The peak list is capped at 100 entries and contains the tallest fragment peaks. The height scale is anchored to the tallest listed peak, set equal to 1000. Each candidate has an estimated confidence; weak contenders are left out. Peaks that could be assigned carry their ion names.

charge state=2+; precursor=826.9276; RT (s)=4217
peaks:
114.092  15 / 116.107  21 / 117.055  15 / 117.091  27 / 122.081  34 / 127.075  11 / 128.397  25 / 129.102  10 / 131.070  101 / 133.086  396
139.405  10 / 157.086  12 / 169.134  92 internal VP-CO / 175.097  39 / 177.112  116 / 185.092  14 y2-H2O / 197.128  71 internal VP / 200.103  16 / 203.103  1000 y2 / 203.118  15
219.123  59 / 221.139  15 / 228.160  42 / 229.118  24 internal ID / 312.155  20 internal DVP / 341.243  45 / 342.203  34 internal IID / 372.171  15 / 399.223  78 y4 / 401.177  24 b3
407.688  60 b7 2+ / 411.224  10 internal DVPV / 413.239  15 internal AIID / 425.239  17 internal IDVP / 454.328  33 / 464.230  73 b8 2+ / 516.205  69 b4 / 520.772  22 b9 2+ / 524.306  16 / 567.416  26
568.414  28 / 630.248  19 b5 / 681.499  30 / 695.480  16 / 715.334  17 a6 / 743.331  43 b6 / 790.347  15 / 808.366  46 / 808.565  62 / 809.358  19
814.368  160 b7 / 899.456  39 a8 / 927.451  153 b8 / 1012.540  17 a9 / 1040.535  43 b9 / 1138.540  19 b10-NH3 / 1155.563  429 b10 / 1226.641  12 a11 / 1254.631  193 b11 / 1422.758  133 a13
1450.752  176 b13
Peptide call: REDDNIAIIDVPVPS (confidence 99%)
Molecular formula: C71H117N19O26
Calculated mass: 1651.8417 Da
Mass error: -0.6 ppm
Explained intensity: 70%
Protein: Integral membrane protein 2A (ITM2A, O43736)
Taxon: Homo sapiens
Observed mass: 1651.841 Da
Stretches of unproven order: R1-D3, P12-V13, P14-S15

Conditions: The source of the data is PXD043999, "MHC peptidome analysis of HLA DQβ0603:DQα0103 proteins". Species: Homo sapiens. Recorded for this sample: material: EBV-transformed B cell line, HLA-DQ peptidome. Prep note: protease digestion skipped. Acquisition details: instrument Q Exactive, fragmentation HCD.